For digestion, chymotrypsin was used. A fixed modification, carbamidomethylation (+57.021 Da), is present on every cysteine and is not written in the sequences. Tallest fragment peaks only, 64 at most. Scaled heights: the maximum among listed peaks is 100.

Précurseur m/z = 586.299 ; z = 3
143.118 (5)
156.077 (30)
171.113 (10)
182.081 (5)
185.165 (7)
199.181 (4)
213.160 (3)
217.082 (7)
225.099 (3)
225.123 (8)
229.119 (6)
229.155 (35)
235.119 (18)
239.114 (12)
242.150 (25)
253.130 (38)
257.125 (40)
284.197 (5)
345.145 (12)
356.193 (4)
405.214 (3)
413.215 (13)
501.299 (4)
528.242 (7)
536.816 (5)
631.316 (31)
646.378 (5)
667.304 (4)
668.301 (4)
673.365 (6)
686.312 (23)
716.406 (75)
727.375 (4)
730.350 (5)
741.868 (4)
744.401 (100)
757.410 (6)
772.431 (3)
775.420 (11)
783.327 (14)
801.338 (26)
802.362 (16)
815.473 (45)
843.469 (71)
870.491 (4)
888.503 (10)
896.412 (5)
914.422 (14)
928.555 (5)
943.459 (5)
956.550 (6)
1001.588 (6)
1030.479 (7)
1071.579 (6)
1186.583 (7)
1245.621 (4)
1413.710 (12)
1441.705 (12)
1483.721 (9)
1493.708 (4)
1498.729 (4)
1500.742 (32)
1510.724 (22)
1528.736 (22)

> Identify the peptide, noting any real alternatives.
ASGRTTGIVLDTGDGVTH [confident, 99%]

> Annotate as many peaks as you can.
y1 (156.08), y2 (257.13), y3 (356.19), y4 (413.22), y5 (528.24), y7 (686.31), y8 (801.34), y9 (914.42), b7 (631.32), b8 (744.40), b9 (843.47), b10 (956.55), b11 (1071.58), y2-H2O (239.11), y7-H2O (668.30), y8-H2O (783.33), y9-H2O (896.41), b8-NH3 (727.38), a8 (716.41), a9 (815.47), a10 (928.56), int(GI-CO) (143.12), int(GI) (171.11), int(IV-CO) (185.17), int(IV) (213.16), int(DT) (217.08), int(LD) (229.12)

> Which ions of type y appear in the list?
y1, y2, y3, y4, y5, y7, y8 and y9.

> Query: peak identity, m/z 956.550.
The peak at m/z 956.550 comes from b10, that is, the first 10 residues (ASGRTTGIVL), charge 1+.

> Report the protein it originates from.
Actin (act-5, O45815), residues 144 to 161.